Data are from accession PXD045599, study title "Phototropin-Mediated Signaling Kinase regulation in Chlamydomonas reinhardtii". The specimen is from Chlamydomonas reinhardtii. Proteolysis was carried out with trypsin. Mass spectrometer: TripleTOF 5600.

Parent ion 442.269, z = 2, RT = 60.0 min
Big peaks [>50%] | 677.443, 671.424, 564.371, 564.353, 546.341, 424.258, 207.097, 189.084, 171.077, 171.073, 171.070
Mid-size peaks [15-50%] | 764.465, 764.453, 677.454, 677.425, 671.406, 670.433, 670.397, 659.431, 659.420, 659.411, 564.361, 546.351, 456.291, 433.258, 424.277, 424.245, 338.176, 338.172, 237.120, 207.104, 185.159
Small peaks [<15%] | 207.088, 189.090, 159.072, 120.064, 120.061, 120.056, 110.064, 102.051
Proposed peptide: VHTILIST [95%]
Modifications: none | Molecular formula: C40H70N10O12 | Calculated mass: 882.5175 Da | Intensity explained: 30% | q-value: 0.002 | From protein: S-adenosylmethionine synthase (METM, A8HYU5) | Taxon: Chlamydomonas reinhardtii | Measured neutral mass: 882.523 Da | Residues the ladder does not order: V1-T3
Peaks accounted for: 120.064 y1, 189.090 y2-H2O, 207.097 y2, 338.176 b3, 433.258 y4, 546.341 b5-H2O, 546.351 y5, 564.353 b5, 659.420 b6-H2O, 677.443 b6, 764.465 b7